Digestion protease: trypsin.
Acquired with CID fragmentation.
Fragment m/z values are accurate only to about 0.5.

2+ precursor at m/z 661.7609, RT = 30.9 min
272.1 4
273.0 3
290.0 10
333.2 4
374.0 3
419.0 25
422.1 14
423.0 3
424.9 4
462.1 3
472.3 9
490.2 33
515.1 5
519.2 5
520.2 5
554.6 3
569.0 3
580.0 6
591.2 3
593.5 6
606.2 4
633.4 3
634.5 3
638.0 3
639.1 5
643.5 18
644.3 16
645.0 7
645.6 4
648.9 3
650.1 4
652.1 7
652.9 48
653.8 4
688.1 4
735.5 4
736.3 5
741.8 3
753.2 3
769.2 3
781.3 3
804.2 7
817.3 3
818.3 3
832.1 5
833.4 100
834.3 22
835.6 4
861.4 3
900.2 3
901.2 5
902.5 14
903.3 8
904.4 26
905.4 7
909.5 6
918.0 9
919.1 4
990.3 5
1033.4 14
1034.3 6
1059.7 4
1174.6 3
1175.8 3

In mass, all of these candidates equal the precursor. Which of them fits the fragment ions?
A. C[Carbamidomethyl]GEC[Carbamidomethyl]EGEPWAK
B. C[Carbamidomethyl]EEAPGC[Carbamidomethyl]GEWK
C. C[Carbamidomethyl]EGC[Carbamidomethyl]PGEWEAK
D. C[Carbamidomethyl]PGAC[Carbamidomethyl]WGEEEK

Chosen: B (C[Carbamidomethyl]EEAPGC[Carbamidomethyl]GEWK). Compare the matched b and y ions: 1 for A, 14 for B, 2 for C and 2 for D.

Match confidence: almost certain
Labelled peaks: b2-H2O+ = 272.1, b2+ = 290.0, y2+ = 333.2, b3+ = 419.0, b4-H2O+ = 472.3, b4+ = 490.2, y4+ = 519.2, precursor-H2O++ = 652.9, y6+ = 736.3, b7+ = 804.2, y7+ = 833.4, y7+ iso1 = 834.3, b8+ = 861.4, y8+ = 904.4, y8+ iso1 = 905.4, b9+ = 990.3, y9+ = 1033.4, y9+ iso1 = 1034.3